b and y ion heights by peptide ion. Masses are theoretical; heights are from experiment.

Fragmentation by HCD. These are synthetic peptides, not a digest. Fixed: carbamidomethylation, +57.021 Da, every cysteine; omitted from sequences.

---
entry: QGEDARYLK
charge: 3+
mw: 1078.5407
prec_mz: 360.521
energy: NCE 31
x: [147.113, 186.087, 260.197, 290.184, 315.130, 325.703, 329.151, 383.216, 410.683, 423.260, 430.157, 447.738, 579.361, 650.398, 765.425, 933.442]
height: [67, 2, 11, 7, 1, 100, 1, 33, 4, 8, 1, 8, 6, 12, 15, 1]
label: ["y1", "b2", "y2", "y4^2", "b3", "y5^2", "b6^2", "y6^2", "b7^2", "y3", "b4", "y7^2", "y4", "y5", "y6", "b8"]

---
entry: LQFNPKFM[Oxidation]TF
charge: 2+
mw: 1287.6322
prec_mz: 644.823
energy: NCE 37
x: [166.086, 242.150, 267.134, 389.218, 414.169, 503.261, 524.252, 561.238, 689.333, 786.385, 875.477, 900.428, 1047.497]
height: [50, 100, 33, 11, 5, 4, 2, 6, 11, 55, 4, 6, 6]
label: ["y1", "b2", "y2", "b3", "y3", "b4", "y8^2", "y4", "y5", "y6", "b7", "y7", "y8"]

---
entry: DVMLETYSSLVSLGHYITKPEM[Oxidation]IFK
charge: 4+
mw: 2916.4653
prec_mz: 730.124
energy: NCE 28
x: [147.113, 215.103, 346.143, 689.371, 740.387, 743.726, 777.408, 780.396, 820.422, 840.445, 858.117, 889.979, 901.797, 946.521, 990.037, 1033.553, 1115.085, 1165.609, 1230.130]
height: [10, 100, 79, 34, 19, 12, 67, 16, 56, 80, 34, 59, 43, 24, 44, 73, 25, 33, 31]
label: ["y1", "b2", "b3", "y18^3", "y12^2", "y19^3", "y20^3", "y6", "y21^3", "y14^2", "y22^3", "y15^2", "y23^3", "y16^2", "y17^2", "y18^2", "y19^2", "y20^2", "y21^2"]

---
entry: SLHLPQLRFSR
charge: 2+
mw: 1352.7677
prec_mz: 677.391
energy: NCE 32
x: [175.119, 201.123, 262.151, 338.182, 409.219, 451.266, 452.262, 473.285, 508.804, 565.320, 577.333, 590.335, 633.875, 789.462, 806.463, 903.516, 945.563, 1016.600, 1092.631, 1153.659, 1179.663]
height: [24, 2, 2, 100, 5, 29, 15, 1, 8, 2, 29, 2, 5, 2, 2, 44, 1, 9, 1, 1, 5]
label: ["y1", "b2", "y2", "b3", "y3", "b4", "y7^2", "b8^2", "y8^2", "y4", "y9^2", "b10^2", "y10^2", "b7", "y6", "y7", "b8", "y8", "b9", "y9", "b10"]

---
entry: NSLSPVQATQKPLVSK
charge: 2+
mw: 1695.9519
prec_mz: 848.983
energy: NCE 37
x: [147.113, 202.082, 234.145, 315.166, 333.213, 402.198, 446.297, 486.298, 499.251, 543.350, 550.327, 598.320, 599.861, 626.338, 648.388, 671.445, 691.904, 797.415, 799.504, 900.551, 971.588, 1099.647, 1198.715, 1295.768, 1364.753, 1382.800]
height: [13, 72, 48, 70, 24, 25, 6, 3, 4, 100, 8, 4, 6, 3, 20, 30, 8, 2, 9, 27, 33, 19, 9, 36, 2, 14]
label: ["y1", "b2", "y2", "b3", "y3", "b4", "y4", "y9^2", "b5", "y5", "y10^2", "b6", "y11^2", "b12^2", "y12^2", "y6", "y13^2", "b8", "y7", "y8", "y9", "y10", "y11", "y12", "b13", "y13"]

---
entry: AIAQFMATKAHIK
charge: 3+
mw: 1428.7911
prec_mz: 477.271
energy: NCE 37
x: [147.113, 185.128, 260.197, 349.221, 384.740, 397.256, 450.260, 468.293, 523.794, 587.824, 596.388, 623.342, 697.436, 768.473, 899.513, 1046.582]
height: [42, 67, 24, 3, 10, 41, 20, 38, 36, 12, 23, 23, 49, 100, 78, 76]
label: ["y1", "b2", "y2", "y6^2", "y7^2", "y3", "y8^2", "y4", "y9^2", "y10^2", "y5", "y11^2", "y6", "y7", "y8", "y9"]

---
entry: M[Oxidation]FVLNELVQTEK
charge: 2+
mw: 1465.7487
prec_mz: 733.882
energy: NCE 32
x: [147.113, 276.155, 295.111, 377.203, 394.180, 505.262, 507.264, 604.330, 717.414, 750.349, 846.457, 960.500, 962.502, 1073.584, 1172.652]
height: [71, 4, 83, 31, 100, 40, 9, 30, 11, 7, 8, 25, 15, 29, 12]
label: ["y1", "y2", "b2", "y3", "b3", "y4", "b4", "y5", "y6", "b6", "y7", "y8", "b8", "y9", "y10"]

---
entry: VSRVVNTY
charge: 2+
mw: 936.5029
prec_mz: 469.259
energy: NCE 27
x: [182.081, 187.108, 221.642, 271.176, 283.129, 328.198, 343.209, 378.722, 397.172, 442.277, 496.240, 541.346, 595.309, 655.389, 751.410, 756.436, 838.442]
height: [90, 4, 1, 3, 54, 11, 11, 19, 4, 18, 1, 68, 1, 100, 5, 67, 13]
label: ["y1", "b2", "b4^2", "b5^2", "y2", "b6^2", "b3", "b7^2", "y3", "b4", "y4", "b5", "y5", "b6", "y6", "b7", "y7"]

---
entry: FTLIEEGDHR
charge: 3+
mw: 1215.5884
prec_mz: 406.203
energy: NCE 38
x: [156.593, 175.119, 214.106, 242.617, 249.123, 307.138, 312.178, 362.207, 371.659, 427.205, 428.201, 484.226, 613.269, 742.311, 855.396]
height: [3, 28, 1, 2, 5, 1, 100, 1, 1, 2, 1, 13, 17, 28, 11]
label: ["y2^2", "y1", "y3^2", "y4^2", "b2", "y5^2", "y2", "b3", "y6^2", "y3", "y7^2", "y4", "y5", "y6", "y7"]